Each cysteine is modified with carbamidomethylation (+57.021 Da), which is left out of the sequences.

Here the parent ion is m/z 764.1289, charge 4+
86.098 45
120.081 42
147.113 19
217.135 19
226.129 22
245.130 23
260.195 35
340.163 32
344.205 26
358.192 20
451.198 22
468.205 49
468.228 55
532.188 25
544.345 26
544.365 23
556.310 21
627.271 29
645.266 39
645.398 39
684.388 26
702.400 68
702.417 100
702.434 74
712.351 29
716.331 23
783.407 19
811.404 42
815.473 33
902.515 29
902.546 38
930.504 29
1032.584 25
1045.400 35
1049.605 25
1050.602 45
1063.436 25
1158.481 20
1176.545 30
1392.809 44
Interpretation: LEDGTEFDSSLPQNQPFVFSLGTGQVIK
P(correct): 90%
Elemental formula: C137H209N33O46 | Calculated monoisotopic mass: 3052.5029 Da | Bonds covered: 10 of 27 | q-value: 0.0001 | Source protein: Peptidyl-prolyl cis-trans isomerase FKBP2 (FKBP2, P26885) | Protein positions: 60-87 | Protein's organism: Homo sapiens | Order not fixed by the main ion series: L1-E6, F7-L11, P12-Q15, P16-V18, S20-L21, G24-V26
What each peak is:
mz,ion
86.098,imm(L/I)
120.081,imm(F)
147.113,y1
217.135,internal PF-28
245.130,internal PF
260.195,y2
340.163,internal PQN
544.345,y5
627.271,b6-18
645.266,b6
645.398,y6
702.417,y7
902.546,y9
930.504,y17^2
1032.584,y10-17
1049.605,y10
1063.436,b10-18
1392.809,y13

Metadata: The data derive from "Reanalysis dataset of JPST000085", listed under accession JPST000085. Derived from Homo sapiens. Sample details: strain: 585A1 induced pluripotent stem cell line; material: cells. Proteolysis was carried out with trypsin. Spectra were acquired on TripleTOF 5600.